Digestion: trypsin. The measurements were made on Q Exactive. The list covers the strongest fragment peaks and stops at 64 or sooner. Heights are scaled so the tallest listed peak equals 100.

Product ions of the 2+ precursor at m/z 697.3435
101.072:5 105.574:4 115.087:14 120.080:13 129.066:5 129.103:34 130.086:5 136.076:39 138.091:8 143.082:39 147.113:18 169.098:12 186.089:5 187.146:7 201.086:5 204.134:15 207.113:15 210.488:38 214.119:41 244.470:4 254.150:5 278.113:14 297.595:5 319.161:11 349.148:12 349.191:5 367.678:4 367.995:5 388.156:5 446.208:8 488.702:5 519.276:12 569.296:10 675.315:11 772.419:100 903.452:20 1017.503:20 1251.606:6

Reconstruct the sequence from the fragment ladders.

The 2+ precursor at m/z 697.3435 corresponds to a neutral mass of 1392.672 Da.

y series, read from the C-terminus, beginning at water plus a proton (19.018):
y1 147.113: +128.095 = K
y2 204.134: +57.021 = G
y3 319.161: +115.027 = D
y5 519.276: +200.115 = a gap that may be L/I + S, or T + V (this step gives no order)
y 772.419: +253.143 = a gap that may be P + R (this step gives no order)
y 903.452: +131.033 = M
y 1017.503: +114.051 = N
y 1251.606: +234.103 = a gap that may be A + Y, or F + S, or H + P (this step gives no order)
Difference between MH+ and the last y ion: 142.07 = tentatively A + A

b series, read from the N-terminus, beginning at a proton (1.007):
b2 143.082: +142.075 = tentatively A + A
b3 214.119: +71.037 = A

b 214.119 plus y 1017.503 differs from the neutral mass plus two protons by 163.06 = Y

Result: <gap 142.075>AYNM<gap 253.143><gap 200.115>DGK, incomplete where a mass is shown.

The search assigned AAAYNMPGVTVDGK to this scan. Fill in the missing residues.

The gap of 142.075 is AA, calculated 142.074.
The gap of 253.143 is PGV, calculated 253.143.
The gap of 200.115 is TV, calculated 200.116.
Whole peptide: calculated 1392.671 Da, measured 1392.672.

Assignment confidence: confident
Explained peaks: y1 147.113, y2 204.134, y3 319.161, y5 519.276, y8 772.419, y9 903.452, y10 1017.503, y12 1251.606, b2 143.082, b3 214.119, y1-H2O 129.103, y1-NH3 130.086, a2 115.087, internal PGV 254.150, internal YN 278.113, internal AYN 349.148, internal PGVTVD 569.296, immonium Y 136.076